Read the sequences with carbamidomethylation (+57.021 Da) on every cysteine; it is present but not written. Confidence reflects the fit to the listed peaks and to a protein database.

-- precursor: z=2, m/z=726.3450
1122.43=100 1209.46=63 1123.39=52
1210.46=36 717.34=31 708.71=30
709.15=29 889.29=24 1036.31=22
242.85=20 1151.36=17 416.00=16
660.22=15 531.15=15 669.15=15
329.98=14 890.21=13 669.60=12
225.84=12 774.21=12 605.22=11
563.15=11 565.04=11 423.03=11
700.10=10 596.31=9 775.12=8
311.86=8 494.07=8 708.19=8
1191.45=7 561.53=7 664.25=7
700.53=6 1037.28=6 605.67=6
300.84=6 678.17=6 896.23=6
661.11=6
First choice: NQSPETMVAAFEK
Match confidence: 99%
Modifications: none
Precursor mass error: -0.5 ppm
Bonds covered: 8 of 12
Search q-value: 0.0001
Stretches of unproven order: P4-E5, T6-M7, F11-K13
Fragment assignments: 1122.43 -> y10, 1209.46 -> y11, 1123.39 -> y10 M+1, 1210.46 -> y11 M+1, 717.34 -> p-H2O++, 242.85 -> b2, 660.22 -> y12-H2O++, 669.15 -> y12++, 329.98 -> b3, 225.84 -> b2-NH3, 605.22 -> y11++, 565.04 -> y5, 423.03 -> y3, 596.31 -> y11-H2O++, 311.86 -> b3-H2O, 494.07 -> y4, 1191.45 -> y11-H2O, 561.53 -> y10++, 664.25 -> y6, 896.23 -> y8

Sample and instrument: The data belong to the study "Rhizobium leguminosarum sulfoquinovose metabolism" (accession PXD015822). In terms of species, the sample is from Rhizobium cf. leguminosarum. Proteins were proteolysed with trypsin. Spectra from LTQ Orbitrap Elite, fragmentation method CID. Fragments were measured at unit resolution, so match them within 0.5 m/z.